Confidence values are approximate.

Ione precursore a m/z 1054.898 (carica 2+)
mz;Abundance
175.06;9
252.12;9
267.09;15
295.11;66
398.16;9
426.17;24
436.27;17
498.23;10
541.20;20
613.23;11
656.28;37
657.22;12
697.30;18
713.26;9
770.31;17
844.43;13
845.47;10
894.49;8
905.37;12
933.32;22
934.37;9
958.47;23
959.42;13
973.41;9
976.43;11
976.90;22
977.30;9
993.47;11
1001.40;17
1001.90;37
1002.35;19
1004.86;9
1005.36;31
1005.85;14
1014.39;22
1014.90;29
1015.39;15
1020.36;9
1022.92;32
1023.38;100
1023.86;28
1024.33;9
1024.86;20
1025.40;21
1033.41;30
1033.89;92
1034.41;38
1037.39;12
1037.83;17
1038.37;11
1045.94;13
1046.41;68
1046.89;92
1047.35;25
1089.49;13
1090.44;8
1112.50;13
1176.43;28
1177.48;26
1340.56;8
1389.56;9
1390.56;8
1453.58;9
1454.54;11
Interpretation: (+43.01)-GGHMDDGGYSMNFNM(+15.99)SSSR [85%]
Chemical formula: C82H121N27O33S3
Calculated mass: 2107.7782 Da
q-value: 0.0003
Annotated peaks:
175.06 y1
436.27 y4
697.30 y6
844.43 y7
958.47 y8
1089.49 y9
1176.43 y10
1453.58 y13
976.43 y17++
1005.36 y18++
295.11 b3
426.17 b4
541.20 b5
656.28 b6
713.26 b7
770.31 b8
933.32 b9
1020.36 b10
1002.35 b10-H2O
267.09 a3
398.16 a4
905.37 a9
1045.94 precursor-H2O++
657.22 b6 M+1
934.37 b9 M+1
959.42 y8 M+1
1090.44 y9 M+1
1177.48 y10 M+1

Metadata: Sample species: Homo sapiens. Protein cleavage by trypsin. Peptides were fragmented with HCD and the spectra were recorded on Orbitrap Fusion Lumos. Low-resolution MS/MS; allow 0.5 m/z on fragment masses.